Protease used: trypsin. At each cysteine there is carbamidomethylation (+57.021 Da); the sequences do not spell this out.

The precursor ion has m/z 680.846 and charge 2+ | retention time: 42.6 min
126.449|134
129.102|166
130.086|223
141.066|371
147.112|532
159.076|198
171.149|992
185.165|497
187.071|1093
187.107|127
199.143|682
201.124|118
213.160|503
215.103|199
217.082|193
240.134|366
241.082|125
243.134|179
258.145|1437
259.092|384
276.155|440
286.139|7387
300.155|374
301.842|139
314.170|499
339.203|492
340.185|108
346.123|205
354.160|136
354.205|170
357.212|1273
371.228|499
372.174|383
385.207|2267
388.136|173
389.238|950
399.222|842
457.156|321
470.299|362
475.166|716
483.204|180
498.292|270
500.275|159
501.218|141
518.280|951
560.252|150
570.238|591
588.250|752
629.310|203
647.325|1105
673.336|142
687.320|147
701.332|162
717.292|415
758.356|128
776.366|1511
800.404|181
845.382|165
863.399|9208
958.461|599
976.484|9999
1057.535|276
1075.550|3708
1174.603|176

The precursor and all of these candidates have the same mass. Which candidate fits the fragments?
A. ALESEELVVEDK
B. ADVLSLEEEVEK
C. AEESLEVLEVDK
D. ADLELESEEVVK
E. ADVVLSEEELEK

The answer is E, ADVVLSEEELEK.

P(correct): 99%
Peak identities: 129.102 (y1-H2O), 130.086 (y1-NH3), 147.112 (y1), 159.076 (a2), 171.149 (int(VV-CO)), 185.165 (int(VL-CO)), 187.071 (b2), 187.107 (int(DV-CO)), 199.143 (int(VV)), 201.124 (int(LS)), 213.160 (int(VL)), 215.103 (int(DV)), 217.082 (int(SE)), 241.082 (int(EE-H2O)), 243.134 (int(EL)), 258.145 (a3), 259.092 (int(EE)), 276.155 (y2), 286.139 (b3), 314.170 (int(DVV)), 346.123 (int(SEE)), 357.212 (a4), 371.228 (y3-H2O), 372.174 (int(EEL)), 385.207 (b4), 388.136 (int(EEE)), 389.238 (y3), 470.299 (a5), 475.166 (int(SEEE)), 498.292 (b5), 500.275 (y4-H2O), 501.218 (int(EEEL)), 518.280 (y4), 629.310 (y5-H2O), 647.325 (y5), 758.356 (y6-H2O), 776.366 (y6), 845.382 (y7-H2O), 863.399 (y7), 976.484 (y8), 1057.535 (y9-H2O), 1075.550 (y9)